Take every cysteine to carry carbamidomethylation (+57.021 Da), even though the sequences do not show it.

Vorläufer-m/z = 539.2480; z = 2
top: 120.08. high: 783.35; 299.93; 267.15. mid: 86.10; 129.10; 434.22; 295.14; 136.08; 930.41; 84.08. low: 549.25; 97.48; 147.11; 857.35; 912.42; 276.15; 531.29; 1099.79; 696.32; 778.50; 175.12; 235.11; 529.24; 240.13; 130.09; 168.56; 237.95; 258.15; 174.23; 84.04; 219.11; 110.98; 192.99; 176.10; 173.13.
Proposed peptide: FFSFDSAEK - 99%
Elemental formula: C51H68N10O16; Calculated monoisotopic mass: 1076.4815 Da; Explained intensity: 70%; Backbone bonds with an ion: 7 of 8; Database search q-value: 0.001; Stretches of unproven order: S6-A7
Fragment matches: 120.08 -> immonium F | 783.35 -> y7 | 267.15 -> a2 | 129.10 -> y1-H2O | 434.22 -> y4 | 295.14 -> b2 | 930.41 -> y8 | 84.08 -> immonium K-NH3 | 549.25 -> y5 | 147.11 -> y1 | 276.15 -> y2 | 696.32 -> y6 | 235.11 -> FS internal | 529.24 -> b4 | 130.09 -> y1-NH3 | 258.15 -> y2-H2O | 84.04 -> immonium E-H2O

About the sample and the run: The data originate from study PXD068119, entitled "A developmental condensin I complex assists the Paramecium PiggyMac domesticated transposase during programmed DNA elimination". The sample under study is from Paramecium tetraurelia. Proteolysis was carried out with trypsin. The peptides were measured on timsTOF Pro 2.